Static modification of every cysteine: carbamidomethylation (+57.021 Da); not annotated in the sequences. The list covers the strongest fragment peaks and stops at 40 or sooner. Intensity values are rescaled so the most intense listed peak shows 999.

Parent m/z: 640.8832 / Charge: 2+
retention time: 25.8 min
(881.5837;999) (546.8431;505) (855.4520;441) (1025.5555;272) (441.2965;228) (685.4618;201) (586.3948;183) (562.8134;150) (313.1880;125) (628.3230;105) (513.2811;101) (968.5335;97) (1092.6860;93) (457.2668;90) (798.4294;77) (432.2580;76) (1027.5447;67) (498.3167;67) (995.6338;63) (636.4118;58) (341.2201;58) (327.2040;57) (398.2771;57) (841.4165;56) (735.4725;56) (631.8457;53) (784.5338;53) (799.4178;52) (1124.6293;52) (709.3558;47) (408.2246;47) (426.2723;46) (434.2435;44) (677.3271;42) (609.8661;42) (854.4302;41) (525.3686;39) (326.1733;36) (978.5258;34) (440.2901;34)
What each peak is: 586.3948 y6, 685.4618 y7 +V, 784.5338 y8 +V, 881.5837 y9 +P, 441.2965 y9(2+), 995.6338 y10 +N, 498.3167 y10(2+), 1092.6860 y11 +P, 546.8431 y11(2+), 327.2040 internal VVGA, 341.2201 internal GAVL, 408.2246 internal PNPV
Proposed peptides:
  TSPNPVVGAVLVK (0.99)
Modifications: none
Error: +1.5 ppm
Share of listed intensity explained: 52%
From protein: Riboflavin biosynthesis protein RibD (ribD, Q1D347)
Order taken from the database: T1-S2, G8-K13

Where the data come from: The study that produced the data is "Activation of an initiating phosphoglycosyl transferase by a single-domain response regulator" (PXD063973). The sample was sourced from Myxococcus xanthus DK 1622. Conditions of this sample: strain: DK1622 background; material: cells. For digestion, trypsin was used. Instrument used: Orbitrap Exploris 480. Fragmentation used: HCD.